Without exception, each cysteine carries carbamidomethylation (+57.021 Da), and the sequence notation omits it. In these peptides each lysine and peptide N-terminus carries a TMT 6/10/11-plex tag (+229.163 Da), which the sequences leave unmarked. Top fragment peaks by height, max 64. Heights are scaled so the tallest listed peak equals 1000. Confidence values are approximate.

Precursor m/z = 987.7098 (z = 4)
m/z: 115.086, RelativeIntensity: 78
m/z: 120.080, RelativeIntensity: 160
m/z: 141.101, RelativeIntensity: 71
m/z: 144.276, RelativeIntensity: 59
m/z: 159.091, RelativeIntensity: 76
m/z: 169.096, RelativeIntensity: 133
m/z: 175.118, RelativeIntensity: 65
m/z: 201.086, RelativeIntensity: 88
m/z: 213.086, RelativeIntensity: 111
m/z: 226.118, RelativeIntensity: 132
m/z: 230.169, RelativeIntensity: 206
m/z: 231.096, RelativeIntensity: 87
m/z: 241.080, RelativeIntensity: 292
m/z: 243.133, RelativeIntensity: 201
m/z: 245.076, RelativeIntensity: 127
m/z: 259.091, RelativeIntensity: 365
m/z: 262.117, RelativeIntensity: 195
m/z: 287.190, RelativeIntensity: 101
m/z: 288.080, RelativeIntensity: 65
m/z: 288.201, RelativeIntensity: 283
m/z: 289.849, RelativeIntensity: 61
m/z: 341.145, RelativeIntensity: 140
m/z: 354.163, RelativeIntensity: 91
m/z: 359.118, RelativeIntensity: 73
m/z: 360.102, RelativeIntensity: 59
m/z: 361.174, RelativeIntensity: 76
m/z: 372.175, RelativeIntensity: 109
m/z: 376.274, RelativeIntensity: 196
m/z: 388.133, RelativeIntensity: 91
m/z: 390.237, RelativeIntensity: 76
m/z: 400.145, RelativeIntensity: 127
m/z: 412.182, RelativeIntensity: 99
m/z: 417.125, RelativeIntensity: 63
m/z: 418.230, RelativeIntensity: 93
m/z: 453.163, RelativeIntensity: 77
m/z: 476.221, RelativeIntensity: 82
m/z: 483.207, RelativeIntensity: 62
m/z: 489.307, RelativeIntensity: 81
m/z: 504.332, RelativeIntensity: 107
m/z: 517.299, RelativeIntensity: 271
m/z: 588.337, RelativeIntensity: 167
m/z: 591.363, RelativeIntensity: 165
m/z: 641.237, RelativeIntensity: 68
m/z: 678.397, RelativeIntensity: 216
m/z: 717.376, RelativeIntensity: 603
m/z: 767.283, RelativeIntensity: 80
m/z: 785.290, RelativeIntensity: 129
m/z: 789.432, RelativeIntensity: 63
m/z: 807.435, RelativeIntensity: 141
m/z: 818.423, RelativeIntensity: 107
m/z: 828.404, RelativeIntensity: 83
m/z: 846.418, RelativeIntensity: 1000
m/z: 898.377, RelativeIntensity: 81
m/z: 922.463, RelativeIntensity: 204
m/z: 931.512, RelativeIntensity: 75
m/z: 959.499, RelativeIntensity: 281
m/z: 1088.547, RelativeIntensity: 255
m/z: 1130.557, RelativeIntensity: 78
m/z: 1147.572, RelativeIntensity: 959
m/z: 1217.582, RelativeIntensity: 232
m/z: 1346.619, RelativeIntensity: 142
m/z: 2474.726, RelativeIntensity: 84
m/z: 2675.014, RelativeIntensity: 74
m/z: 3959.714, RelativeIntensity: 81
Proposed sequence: GMVAEEIEEEPAAGDDEELEEEAVPQDESSQK (confidence 99%)
Mods: only the fixed ones; Formula: C158[13C]8H261N37[15N]2O69S; Theoretical neutral mass: 3946.8043 Da; Error: +1.5 ppm; Organism: Homo sapiens; Observed mass: 3946.810 Da
Peaks accounted for: int(PA-CO) (141.101) | int(PA) (169.096) | int(AE) (201.086) | int(PQ) (226.118) | intact tag (230.169) | int(EE-CO) (231.096) | int(EE-H2O) (241.080) | int(EI) (243.133) | int(DE) (245.076) | int(EE) (259.091) | b1 (287.190) | int(GDD) (288.080) | int(PQD) (341.145) | int(EEI-H2O) (354.163) | int(AGDD) (359.118) | int(DDE) (360.102) | int(EEI) (372.175) | y1 (376.274) | int(EEE) (388.133) | a2 (390.237) | int(PAAGD) (412.182) | int(GDDE) (417.125) | b2 (418.230) | a3 (489.307) | y2 (504.332) | b3 (517.299) | b4 (588.337) | y3 (591.363) | y4 (678.397) | b5 (717.376) | y5-H2O (789.432) | y5 (807.435) | a6 (818.423) | b6-H2O (828.404) | b6 (846.418) | y6 (922.463) | a7 (931.512) | b7 (959.499) | b8 (1088.547) | y8-NH3 (1130.557) | y8 (1147.572) | b9 (1217.582) | b10 (1346.619)

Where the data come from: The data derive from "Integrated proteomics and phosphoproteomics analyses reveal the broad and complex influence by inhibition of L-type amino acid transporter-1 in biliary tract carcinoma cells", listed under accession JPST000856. Source species: Homo sapiens. Sample details: strain: KKU-100; material: biliary tract cancer cells; extract: whole proteome. Proteins were cut into peptides with trypsin. The experiment used Q Exactive as its mass spectrometer.